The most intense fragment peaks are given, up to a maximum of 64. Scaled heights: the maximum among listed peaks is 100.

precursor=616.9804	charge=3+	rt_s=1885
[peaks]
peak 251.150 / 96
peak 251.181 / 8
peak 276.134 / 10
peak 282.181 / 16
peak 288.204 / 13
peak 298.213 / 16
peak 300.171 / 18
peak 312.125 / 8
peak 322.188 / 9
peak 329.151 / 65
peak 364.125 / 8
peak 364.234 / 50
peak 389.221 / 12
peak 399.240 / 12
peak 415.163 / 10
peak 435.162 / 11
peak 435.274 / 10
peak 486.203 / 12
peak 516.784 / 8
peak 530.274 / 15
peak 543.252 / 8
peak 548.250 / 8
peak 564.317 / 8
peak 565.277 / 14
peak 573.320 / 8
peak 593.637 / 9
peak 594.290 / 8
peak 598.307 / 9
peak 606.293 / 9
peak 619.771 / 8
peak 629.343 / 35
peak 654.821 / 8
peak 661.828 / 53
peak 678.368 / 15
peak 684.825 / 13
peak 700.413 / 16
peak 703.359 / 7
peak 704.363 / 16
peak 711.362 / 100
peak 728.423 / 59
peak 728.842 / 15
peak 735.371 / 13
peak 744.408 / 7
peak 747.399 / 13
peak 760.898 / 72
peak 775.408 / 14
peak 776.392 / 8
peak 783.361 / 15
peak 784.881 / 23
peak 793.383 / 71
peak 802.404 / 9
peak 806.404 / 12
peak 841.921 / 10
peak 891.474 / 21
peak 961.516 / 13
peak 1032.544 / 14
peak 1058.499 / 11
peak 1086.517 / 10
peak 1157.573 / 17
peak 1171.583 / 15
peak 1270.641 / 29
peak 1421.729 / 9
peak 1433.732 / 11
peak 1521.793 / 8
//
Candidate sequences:
1. LHLAENDPRFEVVYF, 0.99
Modified residues: none | Formula: C87H125N21O24 | Theoretical neutral mass: 1847.9206 Da | Precursor mass error: -0.7 ppm | Protein: NADH-quinone oxidoreductase subunit C (nuoC, Q1D8S6) | Residues: 43-57 | Taxon: Myxococcus xanthus | Neutral mass: 1847.919 Da
Interpreted peaks: b2 = 251.15, int(HLA) = 322.19, y2 = 329.15, b3 = 364.23, b4 = 435.27, int(PRFE) = 530.27, b5 = 564.32, int(PRFEV) = 629.34, b11++ = 661.83, b6 = 678.37, b12++ = 711.36, b13++ = 760.90, b7 = 793.38, y9 = 1171.58, b12 = 1421.73

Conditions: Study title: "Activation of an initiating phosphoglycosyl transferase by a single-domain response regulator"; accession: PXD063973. The sample comes from Myxococcus xanthus DK 1622. Conditions of this sample: strain: DK1622 background; material: cells. The digesting enzyme was trypsin. Acquisition details: instrument Orbitrap Exploris 480, fragmentation HCD.